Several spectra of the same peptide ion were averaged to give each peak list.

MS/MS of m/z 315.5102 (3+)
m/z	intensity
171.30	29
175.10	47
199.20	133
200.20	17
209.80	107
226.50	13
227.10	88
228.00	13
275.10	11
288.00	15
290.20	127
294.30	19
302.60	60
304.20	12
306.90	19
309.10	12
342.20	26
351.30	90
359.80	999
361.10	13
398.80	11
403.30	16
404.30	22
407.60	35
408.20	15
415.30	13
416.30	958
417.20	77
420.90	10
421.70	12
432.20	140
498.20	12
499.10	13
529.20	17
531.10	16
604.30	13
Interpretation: ILNGEDKR (prob. 99%)
Mods: none; Monoisotopic mass: 943.5087 Da; Explained intensity: 75%; Bonds covered: 5 of 7; Protein: Phospho-2-dehydro-3-deoxyheptonate aldolase, Trp-sensitive (aroH, P00887); Position in protein: 45-52; Order taken from the database: G4-E5, D6-K7
Annotated peaks: y1 +R at 175.10, y3^2+ +DK at 209.80, y5^2+ +GE at 302.60, y6^2+ +N at 359.80, y7^2+ +L at 416.30, b2 +IL at 227.10, b3^2+ +N at 171.30, a2 at 199.20

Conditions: Sample from Escherichia coli. Acquired with CID fragmentation. Fragment masses are of low resolution, good to about 0.5 m/z.